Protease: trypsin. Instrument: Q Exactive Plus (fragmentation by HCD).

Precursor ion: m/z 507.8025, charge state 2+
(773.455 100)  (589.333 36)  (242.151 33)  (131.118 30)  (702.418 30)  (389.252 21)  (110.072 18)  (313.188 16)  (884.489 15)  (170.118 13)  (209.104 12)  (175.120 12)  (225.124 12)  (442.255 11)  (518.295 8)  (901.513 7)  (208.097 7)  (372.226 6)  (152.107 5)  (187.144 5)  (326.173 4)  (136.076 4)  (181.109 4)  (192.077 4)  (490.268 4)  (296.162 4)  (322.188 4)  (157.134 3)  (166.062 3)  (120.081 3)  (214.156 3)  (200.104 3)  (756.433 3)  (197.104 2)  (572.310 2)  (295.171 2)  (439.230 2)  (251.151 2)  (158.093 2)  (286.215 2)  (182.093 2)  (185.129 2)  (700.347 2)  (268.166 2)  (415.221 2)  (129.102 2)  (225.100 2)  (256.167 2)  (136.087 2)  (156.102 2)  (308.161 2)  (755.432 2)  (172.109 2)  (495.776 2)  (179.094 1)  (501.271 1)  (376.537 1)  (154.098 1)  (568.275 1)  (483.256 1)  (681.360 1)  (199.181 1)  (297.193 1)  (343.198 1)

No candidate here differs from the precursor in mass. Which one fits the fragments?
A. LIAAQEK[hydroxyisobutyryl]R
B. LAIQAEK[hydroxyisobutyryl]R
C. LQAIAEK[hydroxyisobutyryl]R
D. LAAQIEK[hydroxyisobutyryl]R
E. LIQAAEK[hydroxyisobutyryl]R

It is C, LQAIAEK[hydroxyisobutyryl]R.

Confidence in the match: 90%
Explained peaks:
157.134,internal AI-CO
158.093,y(1)-NH3+
172.109,internal QA-CO
175.120,y(1)+
185.129,internal AI
200.104,internal QA
214.156,a(2)+
225.124,b(2)-NH3+
242.151,b(2)+
256.167,internal AIA
295.171,y(4)++
296.162,b(3)-NH3+
313.188,b(3)+
343.198,y(5)-NH3++
372.226,y(2)-NH3+
389.252,y(2)+
415.221,internal AEK[hydroxyisobutyryl]
442.255,y(7)-H2O++
501.271,y(3)-NH3+
518.295,y(3)+
572.310,y(4)-NH3+
589.333,y(4)+
702.418,y(5)+
756.433,y(6)-NH3+
773.455,y(6)+
884.489,y(7)-NH3+
901.513,y(7)+